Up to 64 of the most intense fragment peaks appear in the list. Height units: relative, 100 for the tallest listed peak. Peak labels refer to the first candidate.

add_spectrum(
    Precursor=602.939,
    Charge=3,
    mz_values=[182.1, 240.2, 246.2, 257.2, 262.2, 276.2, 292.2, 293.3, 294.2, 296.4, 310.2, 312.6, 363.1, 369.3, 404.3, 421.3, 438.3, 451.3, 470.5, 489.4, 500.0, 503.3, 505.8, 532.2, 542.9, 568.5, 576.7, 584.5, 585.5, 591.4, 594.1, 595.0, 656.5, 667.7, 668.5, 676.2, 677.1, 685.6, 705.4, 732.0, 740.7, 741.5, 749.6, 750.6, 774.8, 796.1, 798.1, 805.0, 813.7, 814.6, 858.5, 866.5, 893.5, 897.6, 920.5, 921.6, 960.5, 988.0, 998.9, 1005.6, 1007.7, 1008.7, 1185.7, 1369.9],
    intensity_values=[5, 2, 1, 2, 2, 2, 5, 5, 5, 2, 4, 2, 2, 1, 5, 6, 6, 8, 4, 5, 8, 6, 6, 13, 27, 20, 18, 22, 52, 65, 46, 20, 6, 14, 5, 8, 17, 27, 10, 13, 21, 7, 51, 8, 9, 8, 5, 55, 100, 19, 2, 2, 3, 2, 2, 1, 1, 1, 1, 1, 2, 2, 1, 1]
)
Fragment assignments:
- y1 +Y, 182.1
- y2 +Q, 310.2
- y4 +FQ, 585.5
- b9, 893.5
- b11++ +NQ, 568.5
- b13++ +SF, 685.6
- b14++ +Q, 749.6
- b15++ +Q, 813.7
- y2-H2O, 292.2
- y15-H2O++, 866.5
- b13-H2O++, 676.2
- b13-NH3++, 677.1
- b14-H2O++ or b14-NH3++, 740.7
Interpretation: GPQTVHDASNQSFQQY
Certainty: probable
Formula: C77H111N23O28; Monoisotopic mass: 1805.7969 Da; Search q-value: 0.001

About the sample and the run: Organism of origin: Arabidopsis thaliana. Digest: trypsin. The measurements were made on LTQ Orbitrap Velos. Low-resolution MS/MS; allow 0.5 m/z on fragment masses.